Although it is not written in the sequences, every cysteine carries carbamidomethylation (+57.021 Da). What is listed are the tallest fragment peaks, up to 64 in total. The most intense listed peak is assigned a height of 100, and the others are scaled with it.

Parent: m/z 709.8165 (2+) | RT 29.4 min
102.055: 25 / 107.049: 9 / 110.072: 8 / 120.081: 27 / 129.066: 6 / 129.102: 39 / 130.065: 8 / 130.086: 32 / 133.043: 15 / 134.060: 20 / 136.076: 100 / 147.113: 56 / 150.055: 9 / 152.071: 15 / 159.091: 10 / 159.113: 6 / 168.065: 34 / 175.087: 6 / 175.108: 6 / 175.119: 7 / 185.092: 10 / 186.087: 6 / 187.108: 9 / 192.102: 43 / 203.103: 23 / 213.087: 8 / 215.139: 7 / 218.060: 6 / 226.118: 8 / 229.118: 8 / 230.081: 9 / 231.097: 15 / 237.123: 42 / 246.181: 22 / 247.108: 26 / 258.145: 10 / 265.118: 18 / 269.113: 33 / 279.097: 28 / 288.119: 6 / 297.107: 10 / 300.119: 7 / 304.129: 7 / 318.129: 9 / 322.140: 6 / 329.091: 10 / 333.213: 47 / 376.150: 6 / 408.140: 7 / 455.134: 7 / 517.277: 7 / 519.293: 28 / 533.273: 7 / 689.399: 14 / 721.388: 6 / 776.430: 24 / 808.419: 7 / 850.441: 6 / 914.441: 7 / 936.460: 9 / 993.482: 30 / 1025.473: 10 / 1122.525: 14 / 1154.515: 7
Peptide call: unidentified
Precursor neutral mass: 1417.618 Da

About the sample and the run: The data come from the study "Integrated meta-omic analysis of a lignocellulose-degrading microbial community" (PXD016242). Conditions of this sample: organism: SEM1b microbial consortium (Ruminiclostridium thermocellum, Coprothermobacter proteolyticus, Methanothermobacter thermautotrophicus and others); material: cells from culture; medium: spruce cellulose medium; time: 23 h. Digestion enzyme: trypsin. Spectra from Q Exactive, fragmentation method HCD.